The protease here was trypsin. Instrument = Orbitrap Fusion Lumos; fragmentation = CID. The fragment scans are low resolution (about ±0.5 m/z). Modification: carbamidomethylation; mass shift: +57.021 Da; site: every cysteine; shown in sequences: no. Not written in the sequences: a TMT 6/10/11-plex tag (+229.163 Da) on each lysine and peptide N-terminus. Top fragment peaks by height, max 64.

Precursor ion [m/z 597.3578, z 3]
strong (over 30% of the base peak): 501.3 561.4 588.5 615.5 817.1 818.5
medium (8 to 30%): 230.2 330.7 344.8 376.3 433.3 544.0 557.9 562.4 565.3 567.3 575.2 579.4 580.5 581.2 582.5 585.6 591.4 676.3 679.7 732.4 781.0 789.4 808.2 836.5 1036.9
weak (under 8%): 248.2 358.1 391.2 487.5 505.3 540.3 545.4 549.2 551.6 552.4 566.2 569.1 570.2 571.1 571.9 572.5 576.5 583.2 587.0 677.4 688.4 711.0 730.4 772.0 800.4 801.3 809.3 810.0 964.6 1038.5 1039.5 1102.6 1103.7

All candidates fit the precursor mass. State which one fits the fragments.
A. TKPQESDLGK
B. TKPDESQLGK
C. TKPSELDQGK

Choice C (TKPSELDQGK).

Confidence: 99%
Identified fragments: 344.8 is b2++, 376.3 is y1, 433.3 is y2, 501.3 is b5++, 557.9 is b6++, 561.4 is y3, 562.4 is y3 M+1, 591.4 is precursor-H2O+++, 615.5 is b7++, 676.3 is y4, 677.4 is y4 M+1, 679.7 is b8++, 688.4 is b2, 730.4 is y9++, 789.4 is y5, 1102.6 is y8, 1103.7 is y8 M+1